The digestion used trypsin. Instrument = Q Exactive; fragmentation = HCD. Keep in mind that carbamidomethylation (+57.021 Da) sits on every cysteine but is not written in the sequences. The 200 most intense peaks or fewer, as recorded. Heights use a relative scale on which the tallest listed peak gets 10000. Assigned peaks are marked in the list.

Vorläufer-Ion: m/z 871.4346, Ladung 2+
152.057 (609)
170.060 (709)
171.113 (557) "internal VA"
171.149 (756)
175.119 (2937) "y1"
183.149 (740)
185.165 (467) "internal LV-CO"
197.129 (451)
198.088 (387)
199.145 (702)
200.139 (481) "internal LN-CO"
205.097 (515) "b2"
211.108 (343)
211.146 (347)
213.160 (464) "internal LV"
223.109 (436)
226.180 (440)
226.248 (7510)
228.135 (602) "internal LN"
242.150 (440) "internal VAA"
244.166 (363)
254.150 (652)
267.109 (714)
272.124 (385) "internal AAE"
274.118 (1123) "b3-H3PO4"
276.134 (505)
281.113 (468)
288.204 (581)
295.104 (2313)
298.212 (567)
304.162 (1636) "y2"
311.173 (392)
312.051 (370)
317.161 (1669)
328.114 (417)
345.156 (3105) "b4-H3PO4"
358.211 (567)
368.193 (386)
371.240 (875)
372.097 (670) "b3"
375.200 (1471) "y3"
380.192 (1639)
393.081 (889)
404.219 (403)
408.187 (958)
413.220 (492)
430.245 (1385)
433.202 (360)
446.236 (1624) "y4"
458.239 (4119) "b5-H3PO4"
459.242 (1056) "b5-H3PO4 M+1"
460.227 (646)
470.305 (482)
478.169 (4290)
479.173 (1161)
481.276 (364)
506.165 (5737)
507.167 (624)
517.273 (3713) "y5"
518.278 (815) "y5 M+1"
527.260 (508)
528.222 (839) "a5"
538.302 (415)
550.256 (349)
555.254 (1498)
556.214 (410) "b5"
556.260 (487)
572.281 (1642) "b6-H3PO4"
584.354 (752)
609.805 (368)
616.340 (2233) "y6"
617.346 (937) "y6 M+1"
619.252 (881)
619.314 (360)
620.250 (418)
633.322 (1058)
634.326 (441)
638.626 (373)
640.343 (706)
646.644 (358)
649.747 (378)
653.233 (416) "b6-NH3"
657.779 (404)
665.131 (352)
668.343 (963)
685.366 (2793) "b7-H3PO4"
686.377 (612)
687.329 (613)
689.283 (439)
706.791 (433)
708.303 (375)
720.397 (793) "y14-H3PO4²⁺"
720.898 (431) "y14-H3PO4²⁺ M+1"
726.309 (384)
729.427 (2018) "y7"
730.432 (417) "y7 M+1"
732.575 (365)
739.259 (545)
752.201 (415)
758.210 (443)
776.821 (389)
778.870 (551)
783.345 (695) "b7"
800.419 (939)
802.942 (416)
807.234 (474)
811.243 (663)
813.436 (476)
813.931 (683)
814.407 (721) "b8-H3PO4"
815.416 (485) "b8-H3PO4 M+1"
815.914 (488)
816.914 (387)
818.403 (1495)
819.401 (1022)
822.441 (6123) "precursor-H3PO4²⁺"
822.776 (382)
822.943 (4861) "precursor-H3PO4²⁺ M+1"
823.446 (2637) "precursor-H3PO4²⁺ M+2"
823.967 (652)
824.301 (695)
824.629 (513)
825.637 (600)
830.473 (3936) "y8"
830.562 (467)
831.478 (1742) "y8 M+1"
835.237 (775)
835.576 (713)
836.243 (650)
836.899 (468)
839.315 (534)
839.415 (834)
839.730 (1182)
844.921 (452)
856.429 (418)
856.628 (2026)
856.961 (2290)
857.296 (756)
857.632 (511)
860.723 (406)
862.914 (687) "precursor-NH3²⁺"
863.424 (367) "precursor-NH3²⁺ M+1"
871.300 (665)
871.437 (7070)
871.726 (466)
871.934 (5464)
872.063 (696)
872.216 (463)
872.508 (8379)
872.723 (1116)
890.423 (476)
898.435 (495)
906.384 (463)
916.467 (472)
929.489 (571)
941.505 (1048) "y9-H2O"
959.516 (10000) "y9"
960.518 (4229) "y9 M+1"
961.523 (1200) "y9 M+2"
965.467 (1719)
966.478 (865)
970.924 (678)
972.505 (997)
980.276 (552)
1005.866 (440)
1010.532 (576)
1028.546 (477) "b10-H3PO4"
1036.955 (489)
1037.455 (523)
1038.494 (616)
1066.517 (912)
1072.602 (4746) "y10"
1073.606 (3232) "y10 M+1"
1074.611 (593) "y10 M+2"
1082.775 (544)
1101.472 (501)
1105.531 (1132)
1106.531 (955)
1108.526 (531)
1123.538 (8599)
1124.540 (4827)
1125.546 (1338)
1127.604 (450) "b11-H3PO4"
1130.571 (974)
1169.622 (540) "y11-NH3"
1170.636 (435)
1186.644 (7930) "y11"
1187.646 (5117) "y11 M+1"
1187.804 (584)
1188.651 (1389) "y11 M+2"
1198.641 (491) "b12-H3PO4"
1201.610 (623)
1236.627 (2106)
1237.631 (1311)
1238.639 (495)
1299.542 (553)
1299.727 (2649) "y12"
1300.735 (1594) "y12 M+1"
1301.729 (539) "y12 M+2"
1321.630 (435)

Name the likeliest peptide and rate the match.
1) FGS[+79.9663]ALNIETLVAAAER (99%)